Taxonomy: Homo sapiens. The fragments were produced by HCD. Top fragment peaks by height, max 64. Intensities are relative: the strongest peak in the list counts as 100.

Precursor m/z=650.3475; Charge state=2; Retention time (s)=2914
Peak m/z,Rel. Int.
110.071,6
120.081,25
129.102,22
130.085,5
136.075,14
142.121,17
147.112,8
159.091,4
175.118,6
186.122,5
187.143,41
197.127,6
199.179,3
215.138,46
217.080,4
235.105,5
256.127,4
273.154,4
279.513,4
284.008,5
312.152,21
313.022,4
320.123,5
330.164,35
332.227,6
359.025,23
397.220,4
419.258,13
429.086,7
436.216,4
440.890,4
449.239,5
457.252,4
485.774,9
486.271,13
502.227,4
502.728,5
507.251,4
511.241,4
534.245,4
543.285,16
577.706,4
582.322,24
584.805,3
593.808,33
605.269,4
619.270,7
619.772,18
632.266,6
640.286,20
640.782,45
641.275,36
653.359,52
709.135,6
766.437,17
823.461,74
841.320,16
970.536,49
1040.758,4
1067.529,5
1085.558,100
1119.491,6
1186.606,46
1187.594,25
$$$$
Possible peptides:
1) ITDFGLAYSGKK: 99%
Modifications: none
Formula: C60H94N14O18
Calculated monoisotopic mass: 1298.6871 Da
Precursor mass error: -5.1 ppm
Share of listed intensity explained: 67%
Backbone bonds with an ion: 10 of 11
Source protein: Serine/threonine-protein kinase H2 (PSKH2, Q96QS6)
Protein's organism: Homo sapiens
Neutral mass: 1298.680 Da
Order not shown by the fragments: G10-K11
Interpreted peaks: 120.081 [imm F] | 129.102 [y1-H2O] | 130.085 [y1-NH3] | 136.075 [imm Y] | 147.112 [y1] | 186.122 [internal-GK] | 187.143 [a2] | 197.127 [b2-H2O] | 215.138 [b2] | 217.080 [internal-TD] | 235.105 [internal-AY] | 273.154 [internal-SGK] | 312.152 [b3-H2O] | 320.123 [internal-DFG] | 330.164 [b3] | 332.227 [y3] | 419.258 [y4] | 436.216 [internal-YSGK] | 485.774 [y9++] | 543.285 [y10++] | 582.322 [y5] | 584.805 [y11-H2O++] | 593.808 [y11++] | 653.359 [y6] | 766.437 [y7] | 823.461 [y8] | 970.536 [y9] | 1085.558 [y10] | 1186.606 [y11]